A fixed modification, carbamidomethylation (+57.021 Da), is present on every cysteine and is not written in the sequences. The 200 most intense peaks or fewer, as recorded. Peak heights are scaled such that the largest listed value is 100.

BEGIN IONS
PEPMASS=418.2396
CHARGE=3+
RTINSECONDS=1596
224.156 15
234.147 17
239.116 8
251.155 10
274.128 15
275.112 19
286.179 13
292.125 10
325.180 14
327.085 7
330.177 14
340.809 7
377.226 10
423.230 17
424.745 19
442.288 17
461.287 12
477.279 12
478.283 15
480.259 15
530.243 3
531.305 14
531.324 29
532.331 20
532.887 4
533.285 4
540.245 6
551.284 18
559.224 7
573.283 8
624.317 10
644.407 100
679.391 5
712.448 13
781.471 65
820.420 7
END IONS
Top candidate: EGLATHIAIATR [0.90]
Formula: C54H93N17O17
Monoisotopic mass: 1251.6935 Da
Intensity explained: 41%
Bonds covered: 4 of 11
Source protein: prephenate dehydrogenase (tyrC, Q57AR6)
Position in protein: 28-39
Measured neutral mass: 1251.697 Da
Stretches of unproven order: E1-L3, A4-T5, A8-R12
Fragment annotation: 330.177: y3-NH3 | 477.279: y9^2+ | 531.324: y5 | 532.331: y5 iso1 | 644.407: y6 | 781.471: y7

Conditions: The specimen is from Brucella abortus. Sample conditions: material: cell lysate; extract: Strep-tag affinity pull-down of MpcA (MagStrep XT beads). Enzymatic digestion was performed using trypsin. Tandem mass spectra were obtained on timsTOF Pro.